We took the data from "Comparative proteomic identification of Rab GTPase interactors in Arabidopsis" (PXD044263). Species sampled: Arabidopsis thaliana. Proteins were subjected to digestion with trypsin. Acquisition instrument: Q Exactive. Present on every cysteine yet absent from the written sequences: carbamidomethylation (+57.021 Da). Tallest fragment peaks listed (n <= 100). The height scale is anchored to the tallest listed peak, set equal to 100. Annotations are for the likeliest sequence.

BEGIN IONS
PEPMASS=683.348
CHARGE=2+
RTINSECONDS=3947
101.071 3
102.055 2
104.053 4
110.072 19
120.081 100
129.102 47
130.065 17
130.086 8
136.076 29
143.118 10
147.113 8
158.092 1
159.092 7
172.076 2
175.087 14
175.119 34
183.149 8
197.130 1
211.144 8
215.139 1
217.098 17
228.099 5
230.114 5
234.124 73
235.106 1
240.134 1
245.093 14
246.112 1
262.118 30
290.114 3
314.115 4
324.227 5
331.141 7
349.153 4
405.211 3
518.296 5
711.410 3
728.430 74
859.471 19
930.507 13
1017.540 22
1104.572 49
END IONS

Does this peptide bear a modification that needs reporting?
No, none to report.

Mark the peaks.
immonium E 102.055 | immonium M 104.053 | immonium F 120.081 | y1-NH3 158.092 | y1 175.119 | internal-PI-CO 183.149 | internal-LT-H2O 197.130 | internal-PI 211.144 | internal-LT 215.139 | internal-FS-H2O 217.098 | a2 234.124 | internal-FS 235.106 | b2-NH3 245.093 | b2 262.118 | internal-PIL 324.227 | b3-H2O 331.141 | b3 349.153 | y3 405.211 | y4 518.296 | y6-NH3 711.410 | y6 728.430 | y7 859.471 | y8 930.507 | y9 1017.540 | y10 1104.572

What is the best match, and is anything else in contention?
- NFSSAMPILTER (very high, 99%)

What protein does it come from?
Receptor-like protein kinase 7 (RLK7, F4I2N7), residues 704 to 715 (other genes whose proteins hold it: 2).